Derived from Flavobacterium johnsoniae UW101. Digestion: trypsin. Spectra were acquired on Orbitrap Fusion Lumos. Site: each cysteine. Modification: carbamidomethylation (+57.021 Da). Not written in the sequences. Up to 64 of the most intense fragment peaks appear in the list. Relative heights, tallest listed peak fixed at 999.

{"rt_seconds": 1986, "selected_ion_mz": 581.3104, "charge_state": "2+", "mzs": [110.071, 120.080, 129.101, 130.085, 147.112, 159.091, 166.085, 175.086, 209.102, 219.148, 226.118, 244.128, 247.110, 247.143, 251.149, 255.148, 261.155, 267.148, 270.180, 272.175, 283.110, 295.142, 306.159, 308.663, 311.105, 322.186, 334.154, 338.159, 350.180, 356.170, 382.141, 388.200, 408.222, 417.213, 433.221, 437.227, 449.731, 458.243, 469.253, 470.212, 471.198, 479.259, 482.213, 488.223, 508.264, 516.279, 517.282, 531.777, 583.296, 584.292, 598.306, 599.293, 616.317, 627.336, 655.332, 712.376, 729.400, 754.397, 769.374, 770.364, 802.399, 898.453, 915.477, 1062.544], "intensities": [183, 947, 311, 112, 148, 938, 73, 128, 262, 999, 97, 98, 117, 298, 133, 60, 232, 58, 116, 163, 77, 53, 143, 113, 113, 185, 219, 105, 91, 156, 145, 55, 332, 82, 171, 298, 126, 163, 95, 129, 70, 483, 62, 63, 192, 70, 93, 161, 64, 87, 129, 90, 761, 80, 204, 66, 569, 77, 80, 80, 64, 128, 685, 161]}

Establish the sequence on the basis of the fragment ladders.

Since the precursor at m/z 581.3104 has charge 2+, its neutral mass is 1160.606 Da.

y ladder from the C-terminus, baseline water + proton = 19.018:
y1 147.112: +128.094 = K
y2 261.155: +114.043 = N
y3 408.222: +147.067 = F
y4 479.259: +71.037 = A
y5 616.317: +137.058 = H
y6 729.400: +113.083 = L/I
y7 915.477: +186.077 = W
y8 1062.544: +147.067 = F
The last y ion falls 99.07 short of MH+, which corresponds to V

b ladder from the N-terminus, baseline proton = 1.007:
b2 247.143: +246.136 = perhaps F + V (order unknown)
b3 433.221: +186.078 = W
b 754.397: +321.176 = a gap, not read here
Taking water and the last b ion from MH+ leaves 389.21 = a gap, not read here

VFWLHAFNK matches; calculated mass 1160.613 Da. The masses do not tell L from I, so that choice is not read from the ladders.

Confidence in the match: 99%
Fragment annotation: y1 (147.112), y2 (261.155), y3 (408.222), y4 (479.259), y5 (616.317), y5 2+ (308.663), y6 (729.400), y7 (915.477), y7 2+ (458.243), y8 (1062.544), y8 2+ (531.777), b2 (247.143), b3 (433.221), b6 (754.397), y1-H2O (129.101), y1-NH3 (130.085), y2-NH3 (244.128), y5-NH3 (599.293), y6-NH3 (712.376), y7-NH3 (898.453), y7-NH3 2+ (449.731), a2 (219.148), int HA (209.102), int LH (251.149), int FW-CO (306.159), int LHA (322.186), int FW (334.154), int HAF (356.170), int WLH (437.227), int LHAF (469.253), int HAFN (470.212), int WLHA (508.264), int FWLH (584.292), H immonium (110.071), F immonium (120.080), W immonium (159.091)